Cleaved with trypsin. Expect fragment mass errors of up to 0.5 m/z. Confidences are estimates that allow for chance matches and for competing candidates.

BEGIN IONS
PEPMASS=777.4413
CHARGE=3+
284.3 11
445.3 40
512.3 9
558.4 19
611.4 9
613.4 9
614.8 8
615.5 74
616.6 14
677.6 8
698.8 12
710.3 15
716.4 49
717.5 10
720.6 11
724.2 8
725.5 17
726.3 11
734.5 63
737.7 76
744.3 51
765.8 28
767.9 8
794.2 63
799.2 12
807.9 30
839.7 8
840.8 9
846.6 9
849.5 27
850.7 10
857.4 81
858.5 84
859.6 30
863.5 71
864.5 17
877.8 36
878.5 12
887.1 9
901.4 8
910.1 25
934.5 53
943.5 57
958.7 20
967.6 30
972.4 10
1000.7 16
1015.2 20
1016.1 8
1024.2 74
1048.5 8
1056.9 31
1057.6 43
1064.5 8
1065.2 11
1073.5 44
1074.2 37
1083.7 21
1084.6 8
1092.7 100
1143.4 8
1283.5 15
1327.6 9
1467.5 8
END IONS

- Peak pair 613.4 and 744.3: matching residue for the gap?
  Gap of 130.9 observed, consistent with residue mass 131.0 for methionine (M).

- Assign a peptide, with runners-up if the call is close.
  AIVIDTMLPTLDIAFTGLNIAK
Certainty: confident, 99%

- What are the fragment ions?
  - b21^2, 1092.7
- b16^2, 858.5
- b8, 857.4
- y14^2, 737.7
- y6, 615.5
- y19^2, 1024.2
- y8, 863.5
- y15^2, 794.2
- b14^2, 734.5
- b18^2, 943.5
- y9, 934.5
- b7, 744.3
- y7, 716.4
- y20^2, 1073.5
- b20^2, 1057.6
- y4, 445.3
- y18^2, 967.6
- b15^2, 807.9
- b16-18^2, 849.5
- y17^2, 910.1
- b21-18^2, 1083.7
- y19-18^2, 1015.2
- y18-18^2, 958.7
- y5, 558.4
- b14-18^2, 725.5
- y8 13C, 864.5
- b19^2, 1000.7
- b12, 1283.5
- y6 13C, 616.6
- b13^2, 698.8
- b3, 284.3
- y7 13C, 717.5
- b17^2, 887.1
- b6, 613.4
- b5, 512.3
- y20-18^2, 1064.5
- b14, 1467.5

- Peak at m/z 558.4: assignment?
  m/z: 558.4 | Ion: y5 | Description: the last 5 residues (LNIAK), charge 1+